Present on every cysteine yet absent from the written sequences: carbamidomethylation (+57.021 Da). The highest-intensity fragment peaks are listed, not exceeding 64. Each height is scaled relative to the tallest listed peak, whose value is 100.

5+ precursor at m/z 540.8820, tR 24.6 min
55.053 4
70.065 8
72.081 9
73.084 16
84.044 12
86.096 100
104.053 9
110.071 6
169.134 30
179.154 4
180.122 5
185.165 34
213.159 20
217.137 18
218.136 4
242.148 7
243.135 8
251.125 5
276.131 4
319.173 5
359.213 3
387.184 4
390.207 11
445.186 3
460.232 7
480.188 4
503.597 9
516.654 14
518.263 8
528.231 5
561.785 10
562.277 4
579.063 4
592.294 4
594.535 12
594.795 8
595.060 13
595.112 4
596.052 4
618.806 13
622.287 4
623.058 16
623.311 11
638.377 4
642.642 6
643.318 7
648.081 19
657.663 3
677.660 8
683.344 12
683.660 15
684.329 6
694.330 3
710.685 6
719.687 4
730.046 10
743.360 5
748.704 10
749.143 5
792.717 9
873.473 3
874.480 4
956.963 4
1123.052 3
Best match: IVLMPVHTDADIDKIQLEIQAGSR with a potassium ion in place of a proton (+37.956 Da); the site is not settled, 0.40
Measured neutral mass: 2699.374 Da
Annotation: {"70.065": "imm P", "72.081": "imm V", "84.044": "imm E-H2O", "86.096": "imm L/I", "104.053": "imm M", "110.071": "imm H", "185.165": "a2", "213.159": "b2", "251.125": "y5-NH3++", "319.173": "y3", "390.207": "y4", "518.263": "y5", "743.360": "y7-NH3", "748.704": "y20+++", "873.473": "y8"}

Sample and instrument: Digestion enzyme: trypsin. Acquired with CID fragmentation.